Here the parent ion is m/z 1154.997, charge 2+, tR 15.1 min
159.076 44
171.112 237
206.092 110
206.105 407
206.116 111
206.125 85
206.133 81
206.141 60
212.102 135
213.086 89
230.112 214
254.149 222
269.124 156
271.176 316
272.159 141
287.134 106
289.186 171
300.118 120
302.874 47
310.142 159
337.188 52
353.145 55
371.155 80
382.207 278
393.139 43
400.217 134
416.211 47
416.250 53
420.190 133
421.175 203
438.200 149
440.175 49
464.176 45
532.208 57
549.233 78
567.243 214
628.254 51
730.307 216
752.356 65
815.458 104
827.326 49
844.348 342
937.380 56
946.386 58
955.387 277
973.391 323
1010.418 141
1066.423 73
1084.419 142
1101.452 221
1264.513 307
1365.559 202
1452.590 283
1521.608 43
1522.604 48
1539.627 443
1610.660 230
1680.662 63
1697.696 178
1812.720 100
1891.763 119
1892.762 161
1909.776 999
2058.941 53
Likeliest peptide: LGTQPDSASSTYQENYEQM[+31.9898]K 0.90
PTMs: dioxidation on M19
Chemical formula: C95H145N25O40S
Monoisotopic mass: 2307.9801 Da
Backbone bonds with an ion: 17 of 19
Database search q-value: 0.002
Source protein: Methylcrotonoyl-CoA carboxylase beta chain, mitochondrial (Mccc2, Q3ULD5)
Position in protein: 31-50
Protein's organism: Mus musculus
Observed mass: 2307.979 Da
Identified fragments: y16 = 1909.776, y12 = 1539.627, y6 = 844.348, y7 = 973.391, y9 = 1264.513, y11 = 1452.590, b4-H2O = 382.207, y16++ = 955.387, b2 = 171.112, y13 = 1610.660, b3-H2O = 254.149, y8 = 1101.452, y5 = 730.307, y4 = 567.243, internal-TQ = 230.112, y3-NH3 = 421.175, y10 = 1365.559, y14 = 1697.696, y16-H2O iso1 = 1892.762, y2 = 310.142, internal-GTQ-H2O = 269.124, y3 = 438.200, y8-NH3 = 1084.419, y17-H2O++ = 1010.418, b3 = 272.159, internal-TQ-H2O = 212.102, b4 = 400.217, y3-H2O = 420.190, internal-PDS = 300.118, y16-H2O = 1891.763, internal-GTQ = 287.134, y15 = 1812.720, internal-PD = 213.086, internal-PDSA = 371.155, y4-H2O = 549.233, b8-H2O = 752.356, y14-NH3 = 1680.662, y16-H2O++ = 946.386, y6-NH3 = 827.326, y12-NH3 = 1522.604, internal-GT = 159.076, y12-H2O = 1521.608

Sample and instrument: Sample species: Mus musculus. Sample details: genotype: wild type; treatment: anti-MCCA antibody pull-down. Cleavage enzyme: trypsin. Tandem mass spectra were obtained on Q Exactive by means of HCD fragmentation.